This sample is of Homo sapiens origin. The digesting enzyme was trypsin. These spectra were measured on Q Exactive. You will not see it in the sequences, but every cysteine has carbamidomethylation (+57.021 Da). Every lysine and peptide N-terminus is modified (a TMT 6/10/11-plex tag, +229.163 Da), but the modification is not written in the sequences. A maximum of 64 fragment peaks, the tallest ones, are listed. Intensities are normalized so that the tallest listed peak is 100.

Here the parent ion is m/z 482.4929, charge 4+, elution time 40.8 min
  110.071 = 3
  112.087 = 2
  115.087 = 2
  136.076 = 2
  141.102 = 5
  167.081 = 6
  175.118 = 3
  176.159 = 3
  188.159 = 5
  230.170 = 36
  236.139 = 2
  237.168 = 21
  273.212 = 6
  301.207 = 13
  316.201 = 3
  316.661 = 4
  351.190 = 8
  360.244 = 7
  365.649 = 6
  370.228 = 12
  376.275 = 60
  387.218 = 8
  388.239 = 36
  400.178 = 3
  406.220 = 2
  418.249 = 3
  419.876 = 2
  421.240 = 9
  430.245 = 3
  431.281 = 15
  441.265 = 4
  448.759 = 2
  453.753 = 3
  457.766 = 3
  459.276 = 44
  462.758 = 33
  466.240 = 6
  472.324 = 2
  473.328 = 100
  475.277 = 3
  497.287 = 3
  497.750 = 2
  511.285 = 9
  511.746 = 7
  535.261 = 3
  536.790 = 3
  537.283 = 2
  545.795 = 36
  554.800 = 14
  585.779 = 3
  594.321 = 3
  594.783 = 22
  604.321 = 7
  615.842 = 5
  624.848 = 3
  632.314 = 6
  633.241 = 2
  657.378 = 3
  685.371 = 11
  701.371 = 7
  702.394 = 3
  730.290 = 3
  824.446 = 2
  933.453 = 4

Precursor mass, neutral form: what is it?
M = (m/z − 1.00728) × 4 = 1925.942 Da.

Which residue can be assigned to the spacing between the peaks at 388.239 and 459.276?
With a residue mass of 71.037, alanine (A) matches the gap of 71.037.

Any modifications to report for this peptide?
Yes. The peptide carries the following: phosphorylation on T7 and phosphorylation on S9.

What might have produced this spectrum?
ASAPERT(+79.97)PS(+79.97)PAPK
Probability correct: 99%

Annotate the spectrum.
376.275 is y1; 473.328 is y2; 237.168 is y2^2; 301.207 is b1; 388.239 is b2; 459.276 is b3; 685.371 is b5; 421.240 is b6^2; 511.746 is b7^2; 370.228 is b2-H2O; 441.265 is b3-H2O; 824.446 is b6-NH3; 462.758 is b7-H3PO4^2; 511.285 is b8-H3PO4^2; 594.783 is b9-H3PO4^2; 273.212 is a1; 360.244 is a2; 431.281 is a3; 657.378 is a5; 112.087 is imm(R-NH3); 230.170 is intact tag

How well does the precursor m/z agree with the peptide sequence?
A theoretical m/z of 482.4927 puts the error at +0.3 ppm.